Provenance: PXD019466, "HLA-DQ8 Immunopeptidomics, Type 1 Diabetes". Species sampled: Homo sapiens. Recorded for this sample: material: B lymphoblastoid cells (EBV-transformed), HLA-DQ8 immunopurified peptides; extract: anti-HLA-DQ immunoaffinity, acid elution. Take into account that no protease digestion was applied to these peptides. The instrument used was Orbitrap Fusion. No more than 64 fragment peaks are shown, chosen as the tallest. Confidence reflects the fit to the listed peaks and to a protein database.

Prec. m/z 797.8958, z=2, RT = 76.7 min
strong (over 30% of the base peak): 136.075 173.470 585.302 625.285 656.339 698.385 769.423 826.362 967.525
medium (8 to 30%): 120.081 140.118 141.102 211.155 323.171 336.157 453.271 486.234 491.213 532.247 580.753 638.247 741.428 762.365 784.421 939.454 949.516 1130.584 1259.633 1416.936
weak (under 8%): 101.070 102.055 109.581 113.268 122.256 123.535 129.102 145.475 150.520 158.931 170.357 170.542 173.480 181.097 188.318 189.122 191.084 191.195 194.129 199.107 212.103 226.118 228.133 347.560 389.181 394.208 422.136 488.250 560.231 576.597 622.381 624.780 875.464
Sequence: APPQYVLPTYEM(ox)AV (99%)
Molecular formula: C74H111N15O22S
Calculated mass: 1593.7749 Da
Error: +1.4 ppm
Cleavages seen: 7 of 13
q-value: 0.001
Organism: Homo sapiens
Assigned peaks: y2 (189.122); y3 (336.157); y7 (826.362); y8 (939.454); b4 (394.208); b6 (656.339); b7 (769.423); b9 (967.525); b10 (1130.584); b11 (1259.633); y7-64 (762.365); b9-18 (949.516); a2 (141.102); a7 (741.428); int PT-18 (181.097); int PT (199.107); int PQ (226.118); int PPQ (323.171); int PQY (389.181); int PPQY (486.234); int PQYV (488.250); int PTYE (491.213); int PPQYV (585.302); int PTYEM(ox) (638.247); int PPQYVL (698.385); imm(Q) (101.070); imm(E) (102.055); imm(Y) (136.075)